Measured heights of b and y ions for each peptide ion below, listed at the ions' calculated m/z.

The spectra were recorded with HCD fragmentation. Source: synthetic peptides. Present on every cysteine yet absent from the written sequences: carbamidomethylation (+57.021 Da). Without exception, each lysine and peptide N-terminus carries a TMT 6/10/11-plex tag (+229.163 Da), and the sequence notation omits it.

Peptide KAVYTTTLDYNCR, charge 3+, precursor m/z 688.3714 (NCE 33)
175.119 12 [y1]
294.218 15 [b1^2]
329.736 44 [b2^2]
335.150 5 [y2]
379.270 82 [b3^2]
449.193 5 [y3]
460.802 59 [b4^2]
511.326 37 [b5^2]
561.850 29 [b6^2]
587.428 5 [b1]
612.256 80 [y4]
612.374 30 [b7^2]
658.465 5 [b2]
668.916 9 [b8^2]
726.429 100 [b9^2]
727.283 26 [y5]
757.534 10 [b3]
807.961 7 [b10^2]
840.367 18 [y6]
864.982 4 [b11^2]
920.597 5 [b4]
941.415 20 [y7]
944.998 4 [b12^2]
1021.645 3 [b5]
1042.462 18 [y8]
1122.692 2 [b6]
1143.510 15 [y9]
1223.740 2 [b7]
1306.573 18 [y10]
1405.642 3 [y11]
1476.679 2 [y12]

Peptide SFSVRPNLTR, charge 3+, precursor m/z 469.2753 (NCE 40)
175.119 92 [y1]
276.167 12 [y2]
300.677 9 [y5^2]
317.202 28 [b1]
389.251 11 [y3]
403.740 16 [b5^2]
428.262 5 [y7^2]
452.266 3 [b6^2]
464.271 44 [b2]
471.778 7 [y8^2]
503.294 21 [y4]
509.288 35 [b7^2]
545.312 6 [y9^2]
551.303 88 [b3]
565.830 3 [b8^2]
600.346 100 [y5]
616.353 9 [b9^2]
650.371 16 [b4]

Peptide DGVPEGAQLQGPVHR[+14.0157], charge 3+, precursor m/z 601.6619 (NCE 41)
189.135 22 [y1]
261.661 3 [y4^2]
290.172 2 [y5^2]
326.194 9 [y2]
345.197 9 [b1]
402.219 20 [b2]
425.262 3 [y3]
501.287 100 [b3]
522.315 11 [y4]
579.336 32 [y5]
598.340 2 [b4]
707.395 18 [y6]
727.382 10 [b5]
784.404 24 [b6]
820.479 9 [y7]
855.441 13 [b7]
948.537 2 [y8]
983.500 7 [b8]

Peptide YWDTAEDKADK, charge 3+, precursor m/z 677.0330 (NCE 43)
376.276 100 [y1]
393.234 68 [b1]
460.302 42 [y4^2]
491.303 17 [y2]
517.816 6 [y5^2]
562.340 21 [y3]
579.313 10 [b2]
582.337 2 [y6^2]
617.856 3 [y7^2]
668.380 10 [y8^2]
694.340 45 [b3]
725.893 4 [y9^2]
734.380 2 [b8^2]
795.387 9 [b4]
818.933 6 [y10^2]
827.412 5 [b10^2]
866.425 6 [b5]
995.467 5 [b6]
1034.625 1 [y5]
1110.494 9 [b7]
1163.667 2 [y6]

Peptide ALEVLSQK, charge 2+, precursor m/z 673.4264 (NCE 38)
301.207 73 [b1]
376.276 49 [y1]
414.291 42 [b2]
504.334 23 [y2]
543.334 100 [b3]
591.366 65 [y3]
642.402 67 [b4]
704.450 47 [y4]
755.486 42 [b5]
803.519 27 [y5]
842.518 19 [b6]
932.561 26 [y6]
970.577 7 [b7]
1045.646 21 [y7]